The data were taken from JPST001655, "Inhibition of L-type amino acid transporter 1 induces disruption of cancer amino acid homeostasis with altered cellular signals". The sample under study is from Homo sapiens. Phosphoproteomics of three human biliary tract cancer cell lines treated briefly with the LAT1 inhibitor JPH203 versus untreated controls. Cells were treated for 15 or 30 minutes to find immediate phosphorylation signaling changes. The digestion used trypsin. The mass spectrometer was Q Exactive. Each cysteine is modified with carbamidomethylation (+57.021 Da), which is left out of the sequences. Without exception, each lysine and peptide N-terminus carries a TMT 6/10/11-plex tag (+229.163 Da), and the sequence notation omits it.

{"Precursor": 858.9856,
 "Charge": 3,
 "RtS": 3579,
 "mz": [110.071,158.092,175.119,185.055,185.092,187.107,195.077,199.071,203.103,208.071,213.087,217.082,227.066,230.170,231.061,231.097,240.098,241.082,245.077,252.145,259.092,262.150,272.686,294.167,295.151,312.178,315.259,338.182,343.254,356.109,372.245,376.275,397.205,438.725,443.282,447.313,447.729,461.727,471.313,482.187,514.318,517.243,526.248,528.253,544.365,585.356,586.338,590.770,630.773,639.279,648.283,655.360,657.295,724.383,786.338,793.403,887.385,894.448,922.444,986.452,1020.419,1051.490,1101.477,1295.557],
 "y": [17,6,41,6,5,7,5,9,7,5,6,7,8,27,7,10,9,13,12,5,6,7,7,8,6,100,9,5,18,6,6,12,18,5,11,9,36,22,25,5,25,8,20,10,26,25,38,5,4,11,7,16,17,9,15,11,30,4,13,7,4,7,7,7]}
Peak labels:
110.071 → immonium H
158.092 → y1-NH3
175.119 → y1
199.071 → int TD-H2O
203.103 → int TE-CO
213.087 → int TE-H2O
217.082 → int TD
227.066 → int ED-H2O
230.170 → tag ion
231.097 → int TE
241.082 → int EE-H2O
245.077 → int ED
259.092 → int EE
294.167 → y2-H2O
295.151 → y2-NH3
312.178 → y2
315.259 → a1
343.254 → b1
471.313 → b2
528.253 → y4
586.338 → b3
639.279 → y5-H2O
655.360 → b4-H3PO4
657.295 → y5
786.338 → y6
887.385 → y7
986.452 → y8
1101.477 → y9
Best hit: LQDS(ph)S(ph)S(ph)EEEDVTEETDHR
Conf.: probable
Monoisotopic mass: 2573.9288 Da
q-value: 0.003
Protein's organism: Homo sapiens
Order taken from the database: S4-E9, T15-D16